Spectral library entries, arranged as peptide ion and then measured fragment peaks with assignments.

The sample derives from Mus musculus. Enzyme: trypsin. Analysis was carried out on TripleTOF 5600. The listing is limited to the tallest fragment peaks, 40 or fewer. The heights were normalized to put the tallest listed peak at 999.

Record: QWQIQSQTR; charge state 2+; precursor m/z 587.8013
m/z: 214.152 rel: 94
m/z: 225.112 rel: 93
m/z: 287.155 rel: 155 label: a(2)
m/z: 363.194 rel: 124
m/z: 404.227 rel: 94 label: y(3)
m/z: 425.182 rel: 94
m/z: 426.178 rel: 470 label: b(3)-NH3
m/z: 491.254 rel: 277 label: y(4)
m/z: 494.240 rel: 165
m/z: 495.248 rel: 289
m/z: 497.234 rel: 94
m/z: 601.299 rel: 94 label: y(5)-H2O
m/z: 607.329 rel: 530
m/z: 609.314 rel: 279
m/z: 619.321 rel: 402 label: y(5)
m/z: 684.347 rel: 94 label: b(5)
m/z: 721.401 rel: 94
m/z: 732.390 rel: 247 label: y(6)
m/z: 804.391 rel: 94
m/z: 805.398 rel: 186
m/z: 807.422 rel: 103
m/z: 809.414 rel: 63
m/z: 842.480 rel: 63
m/z: 843.445 rel: 94 label: y(7)-NH3
m/z: 860.450 rel: 442 label: y(7)
m/z: 864.418 rel: 126
m/z: 865.473 rel: 99
m/z: 866.491 rel: 129
m/z: 867.435 rel: 67
m/z: 888.414 rel: 63
m/z: 941.465 rel: 94
m/z: 1021.483 rel: 186
m/z: 1021.498 rel: 155
m/z: 1023.488 rel: 70
m/z: 1038.498 rel: 105
m/z: 1039.454 rel: 219
m/z: 1077.487 rel: 310
m/z: 1152.593 rel: 209
m/z: 1156.592 rel: 649
m/z: 1174.611 rel: 999
Confidence: high, 99%

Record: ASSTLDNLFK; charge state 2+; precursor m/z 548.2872
m/z: 120.078 rel: 108 label: imm. F
m/z: 130.086 rel: 110 label: y(1)-NH3
m/z: 131.083 rel: 218 label: a(2)
m/z: 159.076 rel: 135 label: b(2)
m/z: 228.105 rel: 165
m/z: 230.081 rel: 171
m/z: 233.157 rel: 82
m/z: 294.181 rel: 273 label: y(2)
m/z: 301.141 rel: 110
m/z: 311.141 rel: 110
m/z: 329.147 rel: 162 label: b(4)-H2O
m/z: 343.154 rel: 272
m/z: 375.212 rel: 136 label: y(6)^2
m/z: 381.190 rel: 110
m/z: 406.224 rel: 109
m/z: 407.268 rel: 108 label: y(3)
m/z: 414.224 rel: 90
m/z: 451.246 rel: 251
m/z: 456.246 rel: 137 label: LDNL internal
m/z: 460.259 rel: 487
m/z: 468.208 rel: 83
m/z: 469.250 rel: 191 label: y(8)^2
m/z: 521.302 rel: 218 label: y(4)
m/z: 539.276 rel: 215 label: precursor-H2O^2
m/z: 542.281 rel: 83
m/z: 557.295 rel: 245
m/z: 636.335 rel: 949 label: y(5)
m/z: 732.384 rel: 83 label: y(6)-NH3
m/z: 738.366 rel: 117
m/z: 749.427 rel: 999 label: y(6)
m/z: 750.417 rel: 169
m/z: 850.466 rel: 704 label: y(7)
m/z: 901.479 rel: 163
m/z: 919.496 rel: 110 label: y(8)-H2O
m/z: 933.547 rel: 215
m/z: 937.498 rel: 864 label: y(8)
m/z: 988.489 rel: 83
m/z: 1024.509 rel: 136
m/z: 1024.523 rel: 108 label: y(9)
m/z: 1059.555 rel: 427
Confidence: high, 99%